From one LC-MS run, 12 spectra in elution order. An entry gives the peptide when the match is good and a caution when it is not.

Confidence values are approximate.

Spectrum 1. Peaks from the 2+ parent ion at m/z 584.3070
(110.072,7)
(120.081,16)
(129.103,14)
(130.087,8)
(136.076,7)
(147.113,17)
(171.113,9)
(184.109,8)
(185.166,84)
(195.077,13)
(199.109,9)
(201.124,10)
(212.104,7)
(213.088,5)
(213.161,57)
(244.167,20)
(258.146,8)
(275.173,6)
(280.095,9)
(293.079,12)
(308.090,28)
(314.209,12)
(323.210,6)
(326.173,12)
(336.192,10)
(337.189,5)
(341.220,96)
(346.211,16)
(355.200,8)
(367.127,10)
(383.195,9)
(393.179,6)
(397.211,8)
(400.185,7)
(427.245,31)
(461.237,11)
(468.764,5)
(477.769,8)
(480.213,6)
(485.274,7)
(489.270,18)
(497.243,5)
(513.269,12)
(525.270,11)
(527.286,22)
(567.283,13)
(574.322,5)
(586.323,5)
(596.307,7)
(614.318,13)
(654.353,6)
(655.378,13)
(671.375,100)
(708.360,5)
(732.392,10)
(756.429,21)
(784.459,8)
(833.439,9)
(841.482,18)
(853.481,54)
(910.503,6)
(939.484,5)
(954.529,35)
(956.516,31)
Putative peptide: NPN[Deamidated]GLPLDAQK
How sure: 99%
Fragment matches: 129.10 -> y1-H2O | 130.09 -> y1-NH3 | 147.11 -> y1 | 184.11 -> a2 | 195.08 -> b2-NH3 | 212.10 -> b2 | 258.15 -> y2-NH3 | 275.17 -> y2 | 326.17 -> int(PLD) | 336.19 -> y6^2+ | 346.21 -> y3 | 367.13 -> b4-NH3 | 383.20 -> int(PN[Deamidated]GL) | 397.21 -> int(PLDA) | 461.24 -> y4 | 480.21 -> b5-NH3 | 497.24 -> b5 | 525.27 -> int(PLDAQ) | 527.29 -> y10^2+ | 574.32 -> y5 | 654.35 -> y6-NH3 | 671.38 -> y6 | 784.46 -> y7 | 841.48 -> y8 | 939.48 -> y9-NH3 | 956.52 -> y9

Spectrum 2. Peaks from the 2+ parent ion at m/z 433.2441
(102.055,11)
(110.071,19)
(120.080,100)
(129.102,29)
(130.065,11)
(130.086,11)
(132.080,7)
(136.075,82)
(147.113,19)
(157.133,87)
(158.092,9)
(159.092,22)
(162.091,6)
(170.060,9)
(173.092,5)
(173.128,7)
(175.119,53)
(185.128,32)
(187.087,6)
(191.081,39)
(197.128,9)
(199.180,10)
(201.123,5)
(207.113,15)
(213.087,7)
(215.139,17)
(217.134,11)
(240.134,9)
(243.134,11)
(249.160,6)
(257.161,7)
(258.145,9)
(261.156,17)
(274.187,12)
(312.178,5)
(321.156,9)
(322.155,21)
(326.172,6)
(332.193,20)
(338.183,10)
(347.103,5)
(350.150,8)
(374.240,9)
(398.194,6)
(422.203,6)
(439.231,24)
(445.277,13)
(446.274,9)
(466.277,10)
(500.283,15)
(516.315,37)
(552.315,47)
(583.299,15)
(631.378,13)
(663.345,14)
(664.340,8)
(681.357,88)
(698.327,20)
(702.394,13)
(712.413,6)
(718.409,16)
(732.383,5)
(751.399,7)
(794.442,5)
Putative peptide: ALELTYR
How sure: 99%
Fragment matches: 102.06 -> immonium E | 136.08 -> immonium Y | 157.13 -> a2 | 158.09 -> y1-NH3 | 175.12 -> y1 | 185.13 -> b2 | 197.13 -> int(LT-H2O) | 215.14 -> int(LT) | 243.13 -> int(LE) | 321.16 -> y2-NH3 | 338.18 -> y2 | 422.20 -> y3-NH3 | 439.23 -> y3 | 552.32 -> y4 | 663.35 -> y5-H2O | 681.36 -> y5 | 794.44 -> y6

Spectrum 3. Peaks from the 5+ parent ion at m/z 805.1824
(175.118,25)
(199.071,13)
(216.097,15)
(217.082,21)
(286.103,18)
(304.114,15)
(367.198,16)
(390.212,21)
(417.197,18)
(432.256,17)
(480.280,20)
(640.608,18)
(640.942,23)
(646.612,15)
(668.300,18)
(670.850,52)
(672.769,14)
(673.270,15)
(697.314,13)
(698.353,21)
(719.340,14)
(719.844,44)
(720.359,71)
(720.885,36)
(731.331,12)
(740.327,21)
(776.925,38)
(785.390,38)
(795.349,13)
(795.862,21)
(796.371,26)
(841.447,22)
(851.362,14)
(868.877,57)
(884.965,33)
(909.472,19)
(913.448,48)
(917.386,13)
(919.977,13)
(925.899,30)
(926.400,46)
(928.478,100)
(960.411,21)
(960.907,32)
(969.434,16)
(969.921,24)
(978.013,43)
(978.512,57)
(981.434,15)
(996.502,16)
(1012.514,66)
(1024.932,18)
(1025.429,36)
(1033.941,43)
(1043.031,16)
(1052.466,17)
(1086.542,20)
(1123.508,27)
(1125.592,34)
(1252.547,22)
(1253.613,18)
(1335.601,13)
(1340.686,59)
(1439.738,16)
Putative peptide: ASDESNKHSHEIGSQENSEVSSELVSQIVQSHEKER at M+1
How sure: 95%
Fragment matches: 175.12 -> y1 | 199.07 -> int(ES-H2O) | 216.10 -> int(SQ) | 217.08 -> int(ES) | 286.10 -> int(SSE-H2O) | 304.11 -> int(SSE) | 417.20 -> int(SSEL) | 432.26 -> y3 | 646.61 -> b18^3+ | 668.30 -> b12^2+ | 670.85 -> y11^2+ | 698.35 -> y5 | 740.33 -> b14^2+ | 776.93 -> y13^2+ | 785.39 -> y6 | 795.35 -> b15-H2O^2+ | 841.45 -> y14^2+ | 851.36 -> b8-H2O | 868.88 -> b16^2+ | 884.97 -> y15^2+ | 913.45 -> y7 | 917.39 -> b17-NH3^2+ | 925.90 -> b17^2+ | 926.40 -> b17^2+ iso1 | 928.48 -> y16^2+ | 960.41 -> b18-H2O^2+ | 960.91 -> b18-NH3^2+ | 978.01 -> y17^2+ | 978.51 -> y17^2+ iso1 | 1012.51 -> y8 | 1024.93 -> b19-H2O^2+ | 1025.43 -> b19-NH3^2+ | 1033.94 -> b19^2+ | 1125.59 -> y9 | 1335.60 -> b12 | 1340.69 -> y11

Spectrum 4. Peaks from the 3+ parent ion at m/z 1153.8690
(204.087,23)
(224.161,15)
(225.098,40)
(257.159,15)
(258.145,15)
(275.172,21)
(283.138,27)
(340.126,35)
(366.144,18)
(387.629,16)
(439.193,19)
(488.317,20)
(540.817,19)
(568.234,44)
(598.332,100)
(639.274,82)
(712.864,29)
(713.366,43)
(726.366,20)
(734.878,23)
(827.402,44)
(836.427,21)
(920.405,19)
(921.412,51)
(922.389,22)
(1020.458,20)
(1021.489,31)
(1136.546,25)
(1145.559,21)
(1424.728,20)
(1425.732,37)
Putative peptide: HSDVEAPANVTGYSFAGDGDPGTC[Carbamidomethyl]SPLRHSVQK at M+3
How sure: 45%
Alternative assignments: HSDVEAPAN[Deamidated]VTGYSFAGDGDPGTC[Carbamidomethyl]SPLRHSVQK at M+2 - 45%
The extra dalton could be deamidation or an isotope peak.
Fragment matches for the leading candidate: 225.10 -> b2 | 257.16 -> y2-H2O | 258.15 -> y2-NH3 | 275.17 -> y2 | 283.14 -> int(PAN) | 340.13 -> b3 | 439.19 -> b4 | 568.23 -> b5 | 598.33 -> y5 | 639.27 -> b6 | 921.41 -> b9

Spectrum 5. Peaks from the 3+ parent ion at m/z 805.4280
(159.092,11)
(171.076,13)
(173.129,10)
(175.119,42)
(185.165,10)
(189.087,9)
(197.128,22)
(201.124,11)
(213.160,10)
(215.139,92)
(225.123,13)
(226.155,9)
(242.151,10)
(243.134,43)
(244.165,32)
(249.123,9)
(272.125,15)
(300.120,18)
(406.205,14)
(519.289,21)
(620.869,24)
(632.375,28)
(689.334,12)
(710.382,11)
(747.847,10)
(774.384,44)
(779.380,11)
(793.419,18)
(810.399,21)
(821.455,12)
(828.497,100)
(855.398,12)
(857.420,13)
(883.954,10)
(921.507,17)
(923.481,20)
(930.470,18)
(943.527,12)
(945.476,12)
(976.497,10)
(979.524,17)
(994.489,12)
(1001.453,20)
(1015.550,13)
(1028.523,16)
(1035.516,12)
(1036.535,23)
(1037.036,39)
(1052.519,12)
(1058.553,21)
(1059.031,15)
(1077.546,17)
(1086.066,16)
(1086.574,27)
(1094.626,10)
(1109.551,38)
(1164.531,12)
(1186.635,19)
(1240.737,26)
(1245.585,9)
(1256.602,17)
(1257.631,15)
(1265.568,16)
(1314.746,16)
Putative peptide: ELVDDSINNVKKDDPVLLSSGR at M+1
How sure: 99%
Fragment matches: 175.12 -> y1 | 215.14 -> a2 | 225.12 -> b2-H2O | 243.13 -> b2 | 406.21 -> y4 | 519.29 -> y5 | 632.38 -> y6 | 821.46 -> y15^2+ | 828.50 -> y8 | 921.51 -> y17^2+ | 943.53 -> y9 | 1036.54 -> y19^2+ | 1037.04 -> y19^2+ iso1 | 1058.55 -> y10 | 1077.55 -> y20-NH3^2+ | 1086.07 -> y20^2+ | 1086.57 -> y20^2+ iso1 | 1186.64 -> y11 | 1314.75 -> y12

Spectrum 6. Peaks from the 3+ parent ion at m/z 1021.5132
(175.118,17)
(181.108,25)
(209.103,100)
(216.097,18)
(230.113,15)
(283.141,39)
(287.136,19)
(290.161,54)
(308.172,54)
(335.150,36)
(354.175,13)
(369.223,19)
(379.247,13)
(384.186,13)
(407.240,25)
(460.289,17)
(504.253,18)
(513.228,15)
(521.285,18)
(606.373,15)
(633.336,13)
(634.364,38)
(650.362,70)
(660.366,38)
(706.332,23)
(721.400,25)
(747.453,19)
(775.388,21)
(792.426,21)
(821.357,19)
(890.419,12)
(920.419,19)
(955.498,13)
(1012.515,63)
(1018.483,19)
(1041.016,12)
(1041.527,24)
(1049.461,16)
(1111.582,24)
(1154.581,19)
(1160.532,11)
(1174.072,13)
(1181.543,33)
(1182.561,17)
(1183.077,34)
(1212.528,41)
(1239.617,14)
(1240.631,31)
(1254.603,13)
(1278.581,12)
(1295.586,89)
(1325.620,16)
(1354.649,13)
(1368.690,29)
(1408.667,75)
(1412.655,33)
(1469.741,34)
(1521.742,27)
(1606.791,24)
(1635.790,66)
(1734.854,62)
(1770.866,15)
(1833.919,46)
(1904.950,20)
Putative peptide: APGQTELGPEPLTYHTQEVGYAAPPSPPR at M+2
How sure: 99%
Fragment matches: 175.12 -> y1 | 283.14 -> int(PGQ) | 287.14 -> int(GQT) | 354.18 -> b4 | 369.22 -> y3 | 384.19 -> int(PGQT) | 513.23 -> int(PGQTE) | 633.34 -> y6-NH3 | 650.36 -> y6 | 721.40 -> y7 | 792.43 -> y8 | 955.50 -> y9 | 1012.52 -> y10 | 1041.02 -> y19^2+ | 1041.53 -> y19^2+ iso1 | 1111.58 -> y11 | 1174.07 -> y22-NH3^2+ | 1240.63 -> y12 | 1254.60 -> b24^2+ | 1368.69 -> y13 | 1469.74 -> y14 | 1606.79 -> y15

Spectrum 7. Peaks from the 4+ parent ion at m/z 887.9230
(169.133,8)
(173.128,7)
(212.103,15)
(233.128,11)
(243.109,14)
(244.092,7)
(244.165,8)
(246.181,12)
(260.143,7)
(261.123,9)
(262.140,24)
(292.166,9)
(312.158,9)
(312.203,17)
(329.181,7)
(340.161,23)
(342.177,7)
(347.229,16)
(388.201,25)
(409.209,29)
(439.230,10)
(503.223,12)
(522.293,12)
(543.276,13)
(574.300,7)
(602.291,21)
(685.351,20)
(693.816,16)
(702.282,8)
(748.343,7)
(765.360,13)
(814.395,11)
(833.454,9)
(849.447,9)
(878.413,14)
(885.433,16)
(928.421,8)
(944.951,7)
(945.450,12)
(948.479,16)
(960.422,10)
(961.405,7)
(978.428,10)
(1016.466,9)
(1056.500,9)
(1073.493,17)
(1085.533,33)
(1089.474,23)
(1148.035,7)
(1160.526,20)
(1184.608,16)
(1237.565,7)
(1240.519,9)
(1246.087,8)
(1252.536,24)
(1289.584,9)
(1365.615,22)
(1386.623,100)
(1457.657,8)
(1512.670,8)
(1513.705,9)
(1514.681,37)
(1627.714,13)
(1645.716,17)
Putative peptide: YPNQVYYKPVDQYSNQNNFVHDC[Carbamidomethyl]VNITVK at M+2
How sure: 70%
Alternative assignments: YPNQVYYKPVDQYSN[Deamidated]QNNFVHDC[Carbamidomethyl]VNITVK at M+1 - 5%; YPNQVYYKPVDQYSNQN[Deamidated]NFVHDC[Carbamidomethyl]VNITVK at M+1 - 5%
The extra dalton could be deamidation or an isotope peak.
Fragment matches for the leading candidate: 233.13 -> a2 | 243.11 -> b2-H2O | 246.18 -> y2 | 261.12 -> b2 | 312.16 -> int(PVD) | 329.18 -> int(NIT) | 340.16 -> int(PNQ) | 342.18 -> int(NQV) | 347.23 -> y3 | 439.23 -> int(PNQV) | 503.22 -> b4 | 543.28 -> y9^2+ | 574.30 -> a5 | 602.29 -> b5 | 765.36 -> b6 | 833.45 -> y7 | 928.42 -> b7 | 944.95 -> y16^2+ | 945.45 -> y16^2+ iso1 | 948.48 -> y8 | 1085.53 -> y9 | 1148.04 -> y19^2+ | 1184.61 -> y10 | 1237.57 -> y21-NH3^2+ | 1246.09 -> y21^2+

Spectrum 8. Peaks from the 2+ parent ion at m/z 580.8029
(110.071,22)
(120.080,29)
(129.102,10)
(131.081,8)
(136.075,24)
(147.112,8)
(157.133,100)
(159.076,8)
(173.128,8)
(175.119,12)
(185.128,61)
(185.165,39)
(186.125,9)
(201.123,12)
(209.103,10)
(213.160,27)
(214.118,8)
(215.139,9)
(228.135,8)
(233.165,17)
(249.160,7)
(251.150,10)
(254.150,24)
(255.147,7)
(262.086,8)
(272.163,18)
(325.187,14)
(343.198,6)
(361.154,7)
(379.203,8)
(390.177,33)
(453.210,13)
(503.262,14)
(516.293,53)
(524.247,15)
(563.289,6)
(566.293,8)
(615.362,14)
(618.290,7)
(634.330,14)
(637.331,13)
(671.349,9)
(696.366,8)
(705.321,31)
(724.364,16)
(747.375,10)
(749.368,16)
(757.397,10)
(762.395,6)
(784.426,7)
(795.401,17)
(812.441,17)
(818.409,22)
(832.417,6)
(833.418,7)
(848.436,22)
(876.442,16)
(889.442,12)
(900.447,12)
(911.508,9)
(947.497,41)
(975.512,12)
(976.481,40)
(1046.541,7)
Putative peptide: ALSALSDLHAY
How sure: 99%
Fragment matches: 110.07 -> immonium H | 136.08 -> immonium Y | 157.13 -> a2 | 185.13 -> b2 | 254.15 -> b3-H2O | 272.16 -> b3 | 325.19 -> b4-H2O | 343.20 -> b4 | 390.18 -> y3 | 453.21 -> int(SDLH) | 503.26 -> y4 | 618.29 -> y5 | 705.32 -> y6 | 818.41 -> y7 | 889.44 -> y8 | 976.48 -> y9

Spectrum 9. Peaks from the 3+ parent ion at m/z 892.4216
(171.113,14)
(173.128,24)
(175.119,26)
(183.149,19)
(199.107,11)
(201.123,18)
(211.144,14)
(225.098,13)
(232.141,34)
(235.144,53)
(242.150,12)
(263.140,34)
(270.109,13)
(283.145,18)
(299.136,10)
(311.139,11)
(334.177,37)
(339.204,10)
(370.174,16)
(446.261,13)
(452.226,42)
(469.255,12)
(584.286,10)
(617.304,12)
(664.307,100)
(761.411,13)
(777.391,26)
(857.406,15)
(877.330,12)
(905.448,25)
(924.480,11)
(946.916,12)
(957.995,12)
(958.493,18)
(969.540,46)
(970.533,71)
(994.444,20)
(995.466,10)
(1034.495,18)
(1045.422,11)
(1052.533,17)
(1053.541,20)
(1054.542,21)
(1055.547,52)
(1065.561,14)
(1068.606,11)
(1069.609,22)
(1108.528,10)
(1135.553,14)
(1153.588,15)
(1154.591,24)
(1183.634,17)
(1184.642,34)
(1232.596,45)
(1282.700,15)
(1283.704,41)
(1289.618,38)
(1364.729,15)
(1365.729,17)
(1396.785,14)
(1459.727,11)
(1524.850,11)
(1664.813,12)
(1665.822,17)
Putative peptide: YFYDQC[Carbamidomethyl]PAVAGLGPTEQLPDYNR at M+1
How sure: 99%
Fragment matches: 175.12 -> y1 | 242.15 -> int(AVA) | 283.15 -> a2 | 311.14 -> b2 | 339.20 -> int(QLP) | 452.23 -> y3 | 664.31 -> y5 | 777.39 -> y6 | 877.33 -> b6 | 905.45 -> y7 | 1034.50 -> y8 | 1045.42 -> b8 | 1135.55 -> y9 | 1232.60 -> y10 | 1289.62 -> y11 | 1459.73 -> y13

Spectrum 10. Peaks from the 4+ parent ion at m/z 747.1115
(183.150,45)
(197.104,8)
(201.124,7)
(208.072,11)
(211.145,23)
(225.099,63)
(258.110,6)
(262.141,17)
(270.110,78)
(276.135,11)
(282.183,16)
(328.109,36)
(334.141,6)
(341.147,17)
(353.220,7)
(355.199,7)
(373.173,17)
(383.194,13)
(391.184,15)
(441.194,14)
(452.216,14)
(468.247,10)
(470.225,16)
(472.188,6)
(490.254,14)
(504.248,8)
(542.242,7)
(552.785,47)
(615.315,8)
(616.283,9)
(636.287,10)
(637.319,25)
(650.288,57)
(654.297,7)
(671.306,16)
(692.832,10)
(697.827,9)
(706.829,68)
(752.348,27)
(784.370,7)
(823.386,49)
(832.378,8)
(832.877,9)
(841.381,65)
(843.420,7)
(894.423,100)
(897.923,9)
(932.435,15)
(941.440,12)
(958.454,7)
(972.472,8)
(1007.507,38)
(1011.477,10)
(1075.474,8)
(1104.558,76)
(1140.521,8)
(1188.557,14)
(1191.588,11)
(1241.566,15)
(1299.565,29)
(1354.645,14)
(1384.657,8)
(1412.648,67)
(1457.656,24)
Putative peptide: SHCLTEVERDELPGDLSPLAADFVEDK
How sure: 99%
Fragment matches: 183.15 -> int(LP-CO) | 197.10 -> a2 | 201.12 -> int(LS) | 211.15 -> int(LP) | 225.10 -> b2 | 258.11 -> int(AAD) | 262.14 -> y2 | 270.11 -> int(PGD) | 282.18 -> int(PLA) | 328.11 -> b3 | 334.14 -> int(ADF) | 353.22 -> int(PLAA) | 373.17 -> y3-H2O | 383.19 -> int(LPGD) | 391.18 -> y3 | 441.19 -> b4 | 468.25 -> int(PLAAD) | 470.23 -> int(PGDLS) | 490.25 -> y4 | 542.24 -> b5 | 552.79 -> y10^2+ | 615.32 -> int(PLAADF) | 637.32 -> y5 | 650.29 -> b11^2+ | 697.83 -> b12-H2O^2+ | 706.83 -> b12^2+ | 752.35 -> y6 | 823.39 -> y7 | 832.38 -> b15-H2O^2+ | 832.88 -> b15-H2O^2+ iso1 | 841.38 -> b15^2+ | 894.42 -> y8 | 897.92 -> b16^2+ | 932.44 -> b17-H2O^2+ | 941.44 -> b17^2+ | 1007.51 -> y9 | 1104.56 -> y10 | 1191.59 -> y11 | 1299.57 -> b11 | 1384.66 -> a12 | 1412.65 -> b12

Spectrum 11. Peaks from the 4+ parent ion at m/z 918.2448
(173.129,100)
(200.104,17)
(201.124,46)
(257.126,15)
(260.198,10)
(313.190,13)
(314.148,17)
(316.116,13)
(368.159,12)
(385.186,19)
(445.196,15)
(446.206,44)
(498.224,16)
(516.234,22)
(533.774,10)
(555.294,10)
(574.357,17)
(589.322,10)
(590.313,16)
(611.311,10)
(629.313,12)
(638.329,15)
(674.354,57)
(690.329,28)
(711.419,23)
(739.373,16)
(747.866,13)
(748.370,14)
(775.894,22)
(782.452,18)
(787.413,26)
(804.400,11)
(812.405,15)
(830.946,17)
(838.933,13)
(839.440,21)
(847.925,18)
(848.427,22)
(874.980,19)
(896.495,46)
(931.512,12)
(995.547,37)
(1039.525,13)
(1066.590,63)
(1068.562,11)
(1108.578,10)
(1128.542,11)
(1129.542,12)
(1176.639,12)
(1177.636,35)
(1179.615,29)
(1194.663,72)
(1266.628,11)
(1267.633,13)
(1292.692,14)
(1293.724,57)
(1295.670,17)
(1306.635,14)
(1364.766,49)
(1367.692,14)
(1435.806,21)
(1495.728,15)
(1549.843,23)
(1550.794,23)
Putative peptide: SLEDALSQTAHITQQAIIAQNAAVQAVNAHSNILK at M+1
How sure: 99%
Fragment matches: 173.13 -> a2 | 200.10 -> int(QA) | 201.12 -> b2 | 257.13 -> int(QQ) | 260.20 -> y2 | 313.19 -> int(QAI) | 314.15 -> int(AQN) | 316.12 -> int(EDA) | 385.19 -> int(AQNA) | 445.20 -> b4 | 498.22 -> b5-H2O | 516.23 -> b5 | 574.36 -> y5 | 589.32 -> y11-NH3^2+ | 611.31 -> b6-H2O | 629.31 -> b6 | 711.42 -> y6 | 739.37 -> b14-H2O^2+ | 748.37 -> b14^2+ | 782.45 -> y7 | 812.41 -> b15^2+ | 830.95 -> y16-NH3^2+ | 839.44 -> y16^2+ | 847.93 -> b16^2+ | 848.43 -> b16^2+ iso1 | 874.98 -> y17^2+ | 896.50 -> y8 | 931.51 -> y18^2+ | 995.55 -> y9 | 1066.59 -> y10 | 1108.58 -> b21-H2O^2+ | 1176.64 -> y11-H2O | 1177.64 -> y11-NH3 | 1179.62 -> b23-H2O^2+ | 1194.66 -> y11 | 1266.63 -> b12 | 1267.63 -> b12 iso1 | 1293.72 -> y12 | 1364.77 -> y13 | 1367.69 -> b13 | 1435.81 -> y14 | 1495.73 -> b14 | 1549.84 -> y15

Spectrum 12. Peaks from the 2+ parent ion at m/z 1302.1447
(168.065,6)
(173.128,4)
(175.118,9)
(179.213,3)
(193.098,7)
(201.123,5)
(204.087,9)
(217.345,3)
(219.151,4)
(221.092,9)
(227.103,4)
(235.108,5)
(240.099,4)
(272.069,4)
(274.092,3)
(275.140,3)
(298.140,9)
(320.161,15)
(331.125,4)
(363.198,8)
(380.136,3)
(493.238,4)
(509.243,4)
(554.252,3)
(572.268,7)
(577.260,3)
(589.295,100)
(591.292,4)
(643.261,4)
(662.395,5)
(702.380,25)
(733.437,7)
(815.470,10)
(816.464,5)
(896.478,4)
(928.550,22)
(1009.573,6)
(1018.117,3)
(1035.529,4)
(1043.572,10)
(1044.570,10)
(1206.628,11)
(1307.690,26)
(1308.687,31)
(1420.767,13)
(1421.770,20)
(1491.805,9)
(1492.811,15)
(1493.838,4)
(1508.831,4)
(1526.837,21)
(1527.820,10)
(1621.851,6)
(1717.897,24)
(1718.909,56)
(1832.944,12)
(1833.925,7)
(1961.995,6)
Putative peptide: GYVFSSENPEAITYDLLLPESTR at M+2
How sure: 65%
Alternative assignments: GYVFSSEN[Deamidated]PEAITYDLLLPESTR at M+1 - 35%
The extra dalton could be deamidation or an isotope peak.
Fragment matches for the leading candidate: 175.12 -> y1 | 193.10 -> a2 | 221.09 -> b2 | 227.10 -> int(PE) | 235.11 -> int(FS) | 298.14 -> int(PEA) | 320.16 -> b3 | 331.13 -> int(SEN) | 363.20 -> y3 | 554.25 -> b5 | 572.27 -> y5-NH3 | 589.30 -> y5 | 702.38 -> y6 | 815.47 -> y7 | 928.55 -> y8 | 1043.57 -> y9 | 1044.57 -> y9 iso1 | 1206.63 -> y10 | 1307.69 -> y11 | 1308.69 -> y11 iso1 | 1420.77 -> y12 | 1421.77 -> y12 iso1 | 1491.81 -> y13 | 1492.81 -> y13 iso1 | 1717.90 -> y15 | 1718.91 -> y15 iso1

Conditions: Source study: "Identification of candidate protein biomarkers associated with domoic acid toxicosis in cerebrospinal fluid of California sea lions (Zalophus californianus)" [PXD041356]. The specimen is from Zalophus californianus. Proteomics of cerebrospinal fluid from stranded California sea lions to find candidate biomarkers of domoic acid toxicosis. Animals were grouped as acute toxicosis (n=8), chronic toxicosis (n=19) or no toxicosis (n=13), with 40 post-mortem CSF samples analysed label-free. Post-mortem CSF (100 µg protein) lysed in SDS/TEAB, reduced with DTT, alkylated with chloroacetamide, S-Trap trypsin digestion, C18 cleanup; nano-LC C18 65 min gradient on Orbitrap Fusion Lumos, positive mode, DDA with HCD. Conditions of this sample: material: cerebrospinal fluid; setting: stranded animals in rehabilitation, collected post-mortem. The protease here was trypsin. Which instrument? Orbitrap Fusion Lumos.